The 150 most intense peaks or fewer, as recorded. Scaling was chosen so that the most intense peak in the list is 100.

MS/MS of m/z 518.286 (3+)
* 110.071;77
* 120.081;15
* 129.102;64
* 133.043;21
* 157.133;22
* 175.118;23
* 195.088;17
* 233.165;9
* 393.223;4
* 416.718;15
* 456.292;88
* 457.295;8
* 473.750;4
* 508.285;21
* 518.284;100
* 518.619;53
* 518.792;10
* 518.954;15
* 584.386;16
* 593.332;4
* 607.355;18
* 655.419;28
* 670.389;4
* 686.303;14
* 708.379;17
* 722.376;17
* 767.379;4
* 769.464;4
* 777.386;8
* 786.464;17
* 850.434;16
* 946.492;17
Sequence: HGLTVVC(+57.02)MAKPLAR
Confidence: 0.99
Modified residues: carbamidomethylation on C7
Calculated monoisotopic mass: 1551.8378 Da
Matched intensity: 70%
Backbone bonds with an ion: 8 of 13
Protein: Glutamine synthetase (PP_4399, Q88EQ4)
Residues: 202-215
Taxon: Pseudomonas putida
Observed mass: 1551.836 Da
Order taken from the database: H1-G2, L3-V5, P11-A13
Interpreted peaks:
ion	m/z
imm H	110.07
imm C(cam)	133.04
y1	175.12
b2	195.09
y4	456.29
y4 M+1	457.30
y8++	473.75
b5	508.29
precursor+++	518.28
precursor+++ M+1	518.62
precursor+++ M+2	518.95
y5	584.39
b6	607.36
y6	655.42
b7	767.38
y7	786.46
y8	946.49

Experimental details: The sample under study is from Pseudomonas putida KT2440. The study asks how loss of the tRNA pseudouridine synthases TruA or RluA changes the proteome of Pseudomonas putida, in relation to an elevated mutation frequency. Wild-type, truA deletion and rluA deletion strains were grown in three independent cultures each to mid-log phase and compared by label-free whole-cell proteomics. Conditions of this sample: strain: PaW85 (KT2440 isogenic); material: whole cells; genotype: rluA deletion; medium: M9 glucose + casamino acids; time: mid-log phase. Digestion enzyme: trypsin. MS/MS acquired on LTQ Orbitrap XL.